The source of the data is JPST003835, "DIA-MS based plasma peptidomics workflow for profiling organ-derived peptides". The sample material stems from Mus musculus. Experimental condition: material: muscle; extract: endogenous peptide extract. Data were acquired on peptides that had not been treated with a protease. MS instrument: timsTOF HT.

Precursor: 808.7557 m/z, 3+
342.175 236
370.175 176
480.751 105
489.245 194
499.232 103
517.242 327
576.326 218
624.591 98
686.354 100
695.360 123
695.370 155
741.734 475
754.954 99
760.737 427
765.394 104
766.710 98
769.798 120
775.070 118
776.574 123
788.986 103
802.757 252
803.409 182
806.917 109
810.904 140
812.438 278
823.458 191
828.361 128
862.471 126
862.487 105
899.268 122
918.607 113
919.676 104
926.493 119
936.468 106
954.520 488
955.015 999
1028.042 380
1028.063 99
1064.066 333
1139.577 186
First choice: SGGPAFGQVKSQESQIKSYGQLK (strong, 90%)
PTMs: none | Calculated monoisotopic mass: 2423.2445 Da | Precursor mass error: +0.3 ppm | Bonds covered: 9 of 22 | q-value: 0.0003 | Order not shown by the fragments: S1-G2, P4-A5, G7-V9, K10-E13, S14-I16, S18-L22
Ion assignments: y6 (695.37) | y7 (823.46) | y10++ (576.33) | y14++ (812.44) | y17++ (954.52) | y18++ (1028.04) | y20+++ (741.73) | y21+++ (760.74) | b5 (370.18) | b6 (517.24) | b22++ (1139.58) | b6-H2O (499.23) | a5 (342.18) | a6 (489.25) | precursor-H2O+++ (802.76) | y17++ isotope (955.02)